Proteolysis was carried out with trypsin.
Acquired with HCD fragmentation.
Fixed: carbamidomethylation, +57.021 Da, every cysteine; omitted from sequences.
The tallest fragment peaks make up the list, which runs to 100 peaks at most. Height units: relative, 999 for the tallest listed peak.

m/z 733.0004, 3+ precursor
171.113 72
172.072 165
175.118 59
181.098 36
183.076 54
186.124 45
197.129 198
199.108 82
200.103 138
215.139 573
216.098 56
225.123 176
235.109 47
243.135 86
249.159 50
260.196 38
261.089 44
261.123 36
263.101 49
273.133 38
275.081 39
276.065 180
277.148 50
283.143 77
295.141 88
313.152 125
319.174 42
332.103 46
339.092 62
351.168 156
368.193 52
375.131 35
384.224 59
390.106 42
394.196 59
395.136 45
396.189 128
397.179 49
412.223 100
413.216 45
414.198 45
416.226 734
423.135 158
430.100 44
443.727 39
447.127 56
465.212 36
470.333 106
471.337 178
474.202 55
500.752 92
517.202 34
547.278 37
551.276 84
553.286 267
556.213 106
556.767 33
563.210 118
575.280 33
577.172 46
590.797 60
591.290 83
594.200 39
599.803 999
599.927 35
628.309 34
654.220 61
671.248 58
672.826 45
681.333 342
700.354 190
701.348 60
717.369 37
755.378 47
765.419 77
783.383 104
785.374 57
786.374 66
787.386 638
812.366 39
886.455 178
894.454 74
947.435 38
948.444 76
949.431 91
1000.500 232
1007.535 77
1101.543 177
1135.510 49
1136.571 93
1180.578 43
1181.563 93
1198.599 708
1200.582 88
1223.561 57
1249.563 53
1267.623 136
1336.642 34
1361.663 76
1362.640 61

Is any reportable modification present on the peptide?
Nope.

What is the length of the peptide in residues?
Residues: 19.

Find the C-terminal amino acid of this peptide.
The residue is arginine (R).

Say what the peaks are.
171.113 (int(LG)); 172.072 (int(GN)); 175.118 (y1); 181.098 (int(PT-H2O)); 199.108 (int(PT)); 200.103 (y4-NH3^2); 215.139 (a2); 216.098 (int(TN)); 225.123 (b2-H2O); 235.109 (int(SF)); 243.135 (b2); 261.123 (int(YP)); 263.101 (int(DF)); 275.081 (int(NC)); 276.065 (int(CD)); 277.148 (y5^2); 295.141 (int(PTN-H2O)); 313.152 (int(PTN)); 319.174 (y3); 332.103 (int(GNC)); 390.106 (int(NCD)); 394.196 (y7^2); 396.189 (b4-H2O); 412.223 (int(PTNV)); 414.198 (b4); 416.226 (y4); 423.135 (int(CDF)); 443.727 (y8^2); 447.127 (int(GNCD)); 500.752 (y9^2); 551.276 (y10^2); 553.286 (y5); 590.797 (y11-H2O^2); 591.290 (y11-NH3^2); 599.803 (y11^2); 671.248 (b6-H2O); 672.826 (y12-NH3^2); 681.333 (y12^2); 700.354 (y6); 787.386 (y7); 886.455 (y8); 1000.500 (y9); 1101.543 (y10); 1180.578 (y11-H2O); 1181.563 (y11-NH3); 1198.599 (y11); 1361.663 (y12)

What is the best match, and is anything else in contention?
ELGNCDFYPTNVSFHPSGR
Reliability: 0.99

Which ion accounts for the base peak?
m/z 599.803 corresponds to y11^2, i.e. the last 11 residues (PTNVSFHPSGR), charge 2+.

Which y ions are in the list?
y1, y3, y4, y5, y6, y7, y8, y9, y10, y11 and y12.